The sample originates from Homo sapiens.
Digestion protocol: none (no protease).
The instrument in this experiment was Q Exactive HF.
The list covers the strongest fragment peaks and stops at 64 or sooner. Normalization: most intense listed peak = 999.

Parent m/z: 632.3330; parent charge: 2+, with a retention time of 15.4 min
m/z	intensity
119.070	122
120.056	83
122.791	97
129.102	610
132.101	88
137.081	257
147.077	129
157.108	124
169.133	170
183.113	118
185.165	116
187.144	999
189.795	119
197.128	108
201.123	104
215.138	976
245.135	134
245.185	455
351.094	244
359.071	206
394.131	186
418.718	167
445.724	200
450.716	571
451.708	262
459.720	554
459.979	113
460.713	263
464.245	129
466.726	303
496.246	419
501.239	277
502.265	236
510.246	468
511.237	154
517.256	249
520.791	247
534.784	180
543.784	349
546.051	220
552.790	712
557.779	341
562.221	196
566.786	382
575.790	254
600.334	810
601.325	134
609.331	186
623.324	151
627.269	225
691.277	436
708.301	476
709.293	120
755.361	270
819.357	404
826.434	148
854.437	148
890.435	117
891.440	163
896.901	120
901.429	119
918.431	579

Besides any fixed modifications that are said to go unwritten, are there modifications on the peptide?
Yes, modified as follows: oxidation on M3.

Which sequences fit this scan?
REM[Oxidation]EEKVTLL
ID confidence: very high, 99%

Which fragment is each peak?
132.101 → y1
245.185 → y2
450.716 → b7-H2O^2+
459.720 → b7^2+
501.239 → b8-H2O^2+
510.246 → b8^2+
557.779 → b9-H2O^2+
562.221 → b4
566.786 → b9^2+
600.334 → precursor-CH4SO^2+
623.324 → precursor-H2O^2+
627.269 → b5-CH4SO
691.277 → b5
755.361 → b6-CH4SO
819.357 → b6
854.437 → b7-CH4SO
890.435 → a7
918.431 → b7

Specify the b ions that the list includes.
b4, b5, b6, b7, b8 and b9.

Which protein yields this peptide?
Serine/threonine-protein kinase Nek9 (NEK9, Q8TD19), residues 313 to 322.